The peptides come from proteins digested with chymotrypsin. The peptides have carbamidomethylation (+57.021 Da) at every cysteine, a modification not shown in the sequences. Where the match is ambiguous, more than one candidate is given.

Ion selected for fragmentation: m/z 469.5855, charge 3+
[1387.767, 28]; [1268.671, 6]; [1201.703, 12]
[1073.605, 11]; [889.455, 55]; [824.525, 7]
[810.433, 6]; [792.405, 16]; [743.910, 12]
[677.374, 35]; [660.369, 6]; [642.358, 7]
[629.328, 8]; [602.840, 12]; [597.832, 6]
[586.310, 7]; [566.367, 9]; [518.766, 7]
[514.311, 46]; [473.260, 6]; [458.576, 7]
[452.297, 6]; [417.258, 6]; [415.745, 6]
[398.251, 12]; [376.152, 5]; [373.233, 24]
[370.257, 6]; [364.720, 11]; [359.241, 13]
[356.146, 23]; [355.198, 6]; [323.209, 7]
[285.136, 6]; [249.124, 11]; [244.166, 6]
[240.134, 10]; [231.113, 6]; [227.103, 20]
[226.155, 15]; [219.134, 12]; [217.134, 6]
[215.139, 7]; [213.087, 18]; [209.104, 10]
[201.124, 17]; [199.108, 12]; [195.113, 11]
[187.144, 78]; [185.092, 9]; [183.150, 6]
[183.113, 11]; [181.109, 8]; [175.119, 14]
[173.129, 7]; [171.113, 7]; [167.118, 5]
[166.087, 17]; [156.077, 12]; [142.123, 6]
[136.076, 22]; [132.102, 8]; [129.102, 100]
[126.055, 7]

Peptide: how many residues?
Peptide length = 11 residues.

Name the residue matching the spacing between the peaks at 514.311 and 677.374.
Subtraction gives 163.063, which matches the residue mass of tyrosine (Y) (163.063).

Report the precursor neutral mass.
Neutral mass: 1405.735 Da; formula: (m/z − 1.00728) × 3.

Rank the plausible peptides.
{"LKEFPDYPKNR": "99%"}

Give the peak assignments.
* 136.076 = immonium Y
* 175.119 = y1+
* 376.152 = internal PDY
* 417.258 = y3+
* 514.311 = y4+
* 518.766 = y8++
* 677.374 = y5+
* 792.405 = y6+
* 889.455 = y7+

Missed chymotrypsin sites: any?
Missed after L1; count 1.

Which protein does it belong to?
Probable very-long-chain enoyl-CoA reductase art-1 (art-1, Q9N5Y2), residues 290 to 300.